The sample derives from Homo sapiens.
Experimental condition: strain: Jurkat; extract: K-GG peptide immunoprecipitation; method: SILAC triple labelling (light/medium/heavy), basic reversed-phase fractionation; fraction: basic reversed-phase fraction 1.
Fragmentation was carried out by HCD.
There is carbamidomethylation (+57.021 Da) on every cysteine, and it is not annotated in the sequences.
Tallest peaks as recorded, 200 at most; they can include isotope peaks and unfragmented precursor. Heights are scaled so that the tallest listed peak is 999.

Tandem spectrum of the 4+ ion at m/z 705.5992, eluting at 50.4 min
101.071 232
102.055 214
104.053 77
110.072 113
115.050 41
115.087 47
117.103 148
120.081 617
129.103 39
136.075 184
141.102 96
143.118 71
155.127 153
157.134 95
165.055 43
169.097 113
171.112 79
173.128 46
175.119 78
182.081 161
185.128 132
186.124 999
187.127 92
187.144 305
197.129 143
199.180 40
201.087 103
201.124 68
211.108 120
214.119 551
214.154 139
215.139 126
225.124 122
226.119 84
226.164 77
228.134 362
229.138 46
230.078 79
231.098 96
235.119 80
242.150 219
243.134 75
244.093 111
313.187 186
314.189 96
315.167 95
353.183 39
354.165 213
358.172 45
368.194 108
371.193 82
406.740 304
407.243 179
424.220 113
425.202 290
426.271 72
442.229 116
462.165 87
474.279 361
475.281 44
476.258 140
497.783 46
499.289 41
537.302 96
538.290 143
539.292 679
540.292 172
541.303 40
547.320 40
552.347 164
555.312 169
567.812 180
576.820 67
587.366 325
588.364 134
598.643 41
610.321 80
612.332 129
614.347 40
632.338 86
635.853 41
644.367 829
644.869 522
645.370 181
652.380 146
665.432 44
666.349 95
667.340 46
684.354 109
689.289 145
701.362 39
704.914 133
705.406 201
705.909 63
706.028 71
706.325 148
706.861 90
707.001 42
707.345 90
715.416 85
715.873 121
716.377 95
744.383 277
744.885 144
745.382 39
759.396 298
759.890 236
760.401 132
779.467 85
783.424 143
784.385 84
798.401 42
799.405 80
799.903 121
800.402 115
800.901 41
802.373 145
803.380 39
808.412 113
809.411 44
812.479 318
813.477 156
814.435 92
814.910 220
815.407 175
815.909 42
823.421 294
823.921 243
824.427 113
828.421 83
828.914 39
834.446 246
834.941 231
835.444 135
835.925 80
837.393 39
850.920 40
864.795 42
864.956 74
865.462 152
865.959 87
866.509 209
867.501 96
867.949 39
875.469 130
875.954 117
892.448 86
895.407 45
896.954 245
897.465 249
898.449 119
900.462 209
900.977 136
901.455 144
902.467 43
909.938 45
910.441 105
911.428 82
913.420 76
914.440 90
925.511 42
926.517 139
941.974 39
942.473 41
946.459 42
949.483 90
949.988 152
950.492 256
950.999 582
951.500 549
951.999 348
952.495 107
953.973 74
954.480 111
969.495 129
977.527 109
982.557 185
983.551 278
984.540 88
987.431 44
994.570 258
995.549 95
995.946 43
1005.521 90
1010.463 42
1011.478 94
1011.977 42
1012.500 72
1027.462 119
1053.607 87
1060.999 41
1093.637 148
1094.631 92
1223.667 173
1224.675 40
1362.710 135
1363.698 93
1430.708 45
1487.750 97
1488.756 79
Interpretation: QLEALENDNFQDDPHAGLPQ[Deamidated]LGKRL (confidence 0.90)
Modified residues: deamidation on Q20; Elemental formula: C122H191N35O42; Theoretical neutral mass: 2818.3886 Da; Precursor mass error: -7.4 ppm; Share of listed intensity explained: 27%; Bonds covered: 12 of 24; Protein: Zinc finger HIT domain-containing protein 1 (ZNHIT1, O43257); Protein's organism: Homo sapiens; Neutral mass: 2818.368 Da; Order not fixed by the main ion series: Q1-L2, P14-L18, P19-L25
Labelled peaks:
| m/z | ion |
|---|---|
| 644.37 | y12^2 |
| 120.08 | F immonium |
| 644.87 | y12^2 13C |
| 812.48 | y7 |
| 759.40 | y14^2 |
| 823.42 | y15^2 |
| 425.20 | b4-NH3 |
| 896.95 | y16^2 |
| 823.92 | y15^2 13C |
| 101.07 | a1 |
| 814.91 | y15-NH3^2 |
| 242.15 | b2 |
| 102.06 | E immonium |
| 354.17 | b3-NH3 |
| 645.37 | y12^2 13C2 |
| 815.41 | y15-NH3^2 13C |
| 555.31 | b5 |
| 813.48 | y7 13C |
| 538.29 | b5-NH3 |
| 476.26 | int PHAGL |
| 214.15 | a2 |
| 225.12 | b2-NH3 |
| 1027.46 | b9 |
| 442.23 | b4 |
| 824.43 | y15^2 13C2 |
| 110.07 | H immonium |
| 424.22 | b4-H2O |
| 954.48 | y17^2 13C |
| 684.35 | b6 |
| 537.30 | b5-H2O |
| 666.35 | b6-H2O |
| 814.44 | y15-H2O^2 |
| 371.19 | b3 |
| 913.42 | b8 |
| 953.97 | y17^2 |
| 895.41 | b8-H2O |
| 995.95 | b18-NH3^2 |
| 815.91 | y15-NH3^2 13C2 |
| 798.40 | b7 |
| 635.85 | y12-NH3^2 |
| 353.18 | b3-H2O |